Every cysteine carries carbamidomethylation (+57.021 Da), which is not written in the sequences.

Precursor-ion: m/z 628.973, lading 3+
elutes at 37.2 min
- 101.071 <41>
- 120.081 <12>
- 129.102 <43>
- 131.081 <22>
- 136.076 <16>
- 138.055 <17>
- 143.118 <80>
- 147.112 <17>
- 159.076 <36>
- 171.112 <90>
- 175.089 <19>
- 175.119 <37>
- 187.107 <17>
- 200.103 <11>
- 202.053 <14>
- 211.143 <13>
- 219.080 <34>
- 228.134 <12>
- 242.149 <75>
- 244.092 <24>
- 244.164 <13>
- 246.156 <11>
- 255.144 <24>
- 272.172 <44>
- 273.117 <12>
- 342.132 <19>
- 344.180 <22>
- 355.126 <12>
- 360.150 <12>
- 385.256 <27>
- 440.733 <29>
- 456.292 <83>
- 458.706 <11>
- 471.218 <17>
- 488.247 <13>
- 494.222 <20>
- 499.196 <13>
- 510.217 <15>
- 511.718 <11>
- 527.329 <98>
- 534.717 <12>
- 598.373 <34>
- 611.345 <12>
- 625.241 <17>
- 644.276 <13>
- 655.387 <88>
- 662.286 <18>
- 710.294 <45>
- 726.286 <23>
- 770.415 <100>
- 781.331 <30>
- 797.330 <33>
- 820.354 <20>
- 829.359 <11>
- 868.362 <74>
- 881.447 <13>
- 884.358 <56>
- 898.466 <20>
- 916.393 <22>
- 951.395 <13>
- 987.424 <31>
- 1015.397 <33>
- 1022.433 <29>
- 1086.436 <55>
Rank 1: TGNSKPEDSAQN[Deamidated]GAAALPR
Conf.: 99%
Share of listed intensity explained: 46%; Cleavages seen: 15 of 18; Neutral mass: 1883.897 Da; Residues the ladder does not order: T1-G2, P6-D8
What each peak is: y8 (770.42) | y5 (527.33) | y7 (655.39) | y4 (456.29) | y2 (272.17) | imm(Q) (101.07) | y1 (175.12) | b2 (159.08) | y6 (598.37) | b10 (987.42) | y3 (385.26) | internal QN[Deamidated] (244.09) | y2-NH3 (255.14) | b9 (916.39) | a2 (131.08) | y9 (898.47) | b10²⁺ (494.22) | internal PED (342.13) | b5-NH3 (471.22) | y9-NH3 (881.45) | internal LP (211.14) | b5 (488.25) | b13²⁺ (644.28) | b4 (360.15) | b3 (273.12) | b9²⁺ (458.71) | b8 (829.36) | internal AQ (200.10)

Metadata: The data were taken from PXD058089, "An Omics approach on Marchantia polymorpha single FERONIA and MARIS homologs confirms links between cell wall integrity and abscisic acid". The sample originates from Marchantia polymorpha. Conditions of this sample: run type: fraction series; material: thallus with rhizoids; pooled conditions: Tak-1, Tak-2, Mpfer-1, Mpmri-1; extract: strong cation exchange fractionation; fraction: SCX fraction 5. Proteolysis was carried out with trypsin. How were the spectra acquired? On Q Exactive Plus, using HCD.